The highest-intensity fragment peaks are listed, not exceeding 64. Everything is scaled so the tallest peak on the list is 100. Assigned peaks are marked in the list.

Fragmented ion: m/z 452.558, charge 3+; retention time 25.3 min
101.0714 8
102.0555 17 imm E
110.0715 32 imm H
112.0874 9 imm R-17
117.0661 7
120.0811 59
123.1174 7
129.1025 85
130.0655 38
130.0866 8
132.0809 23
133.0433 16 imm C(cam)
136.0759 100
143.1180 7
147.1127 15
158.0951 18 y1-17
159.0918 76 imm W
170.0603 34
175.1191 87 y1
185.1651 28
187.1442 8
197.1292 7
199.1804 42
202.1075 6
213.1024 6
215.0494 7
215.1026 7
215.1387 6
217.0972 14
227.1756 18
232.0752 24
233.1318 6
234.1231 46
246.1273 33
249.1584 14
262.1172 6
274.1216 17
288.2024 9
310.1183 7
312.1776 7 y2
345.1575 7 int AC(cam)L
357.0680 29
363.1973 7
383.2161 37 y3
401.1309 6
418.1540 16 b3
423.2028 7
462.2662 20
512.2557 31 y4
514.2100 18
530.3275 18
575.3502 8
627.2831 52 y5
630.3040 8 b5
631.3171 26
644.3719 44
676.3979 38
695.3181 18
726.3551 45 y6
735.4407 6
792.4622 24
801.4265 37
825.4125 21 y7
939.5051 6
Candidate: WAC(cam)LVVDEAHR (confidence 0.99)
Mods: carbamidomethylation on C3 | Explained intensity: 32% | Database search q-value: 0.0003 | Precursor neutral mass: 1354.652 Da | Order not shown by the fragments: W1-C3

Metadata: Material from Homo sapiens was analysed. Sample details: strain: 5-8F nasopharyngeal carcinoma cell line; material: cell lysate; health: nasopharyngeal carcinoma; extract: anti-EphA2 co-immunoprecipitate, SDS-PAGE in-gel tryptic digest. Cleavage enzyme: trypsin. Measured on Q Exactive (HCD).